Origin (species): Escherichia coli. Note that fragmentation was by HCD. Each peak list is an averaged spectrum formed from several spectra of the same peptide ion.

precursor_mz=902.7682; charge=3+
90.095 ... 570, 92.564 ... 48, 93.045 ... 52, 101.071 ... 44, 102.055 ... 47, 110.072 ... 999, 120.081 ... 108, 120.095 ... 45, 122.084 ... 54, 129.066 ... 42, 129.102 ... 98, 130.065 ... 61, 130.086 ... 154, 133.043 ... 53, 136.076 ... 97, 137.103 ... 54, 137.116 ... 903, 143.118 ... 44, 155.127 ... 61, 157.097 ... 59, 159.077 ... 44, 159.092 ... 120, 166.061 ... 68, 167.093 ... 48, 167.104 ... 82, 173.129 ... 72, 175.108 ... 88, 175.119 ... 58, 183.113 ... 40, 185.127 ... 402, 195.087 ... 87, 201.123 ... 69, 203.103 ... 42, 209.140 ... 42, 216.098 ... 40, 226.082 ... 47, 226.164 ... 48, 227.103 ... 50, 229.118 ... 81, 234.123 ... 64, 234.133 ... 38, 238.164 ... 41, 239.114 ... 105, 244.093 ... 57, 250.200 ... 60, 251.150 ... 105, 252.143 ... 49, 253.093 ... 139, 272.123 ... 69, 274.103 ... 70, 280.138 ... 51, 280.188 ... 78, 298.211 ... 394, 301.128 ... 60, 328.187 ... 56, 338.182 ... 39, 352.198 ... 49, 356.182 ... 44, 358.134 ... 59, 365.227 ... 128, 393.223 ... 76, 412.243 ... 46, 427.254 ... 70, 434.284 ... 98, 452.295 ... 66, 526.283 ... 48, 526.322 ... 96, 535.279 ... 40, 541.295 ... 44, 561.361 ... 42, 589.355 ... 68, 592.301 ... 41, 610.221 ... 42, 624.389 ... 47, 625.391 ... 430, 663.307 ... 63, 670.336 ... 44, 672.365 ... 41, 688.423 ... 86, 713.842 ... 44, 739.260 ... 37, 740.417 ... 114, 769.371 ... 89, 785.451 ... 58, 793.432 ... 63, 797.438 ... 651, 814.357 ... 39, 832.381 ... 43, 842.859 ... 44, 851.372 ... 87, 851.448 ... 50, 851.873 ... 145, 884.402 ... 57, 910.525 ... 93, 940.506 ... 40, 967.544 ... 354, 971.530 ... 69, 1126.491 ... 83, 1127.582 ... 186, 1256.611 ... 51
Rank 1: unknown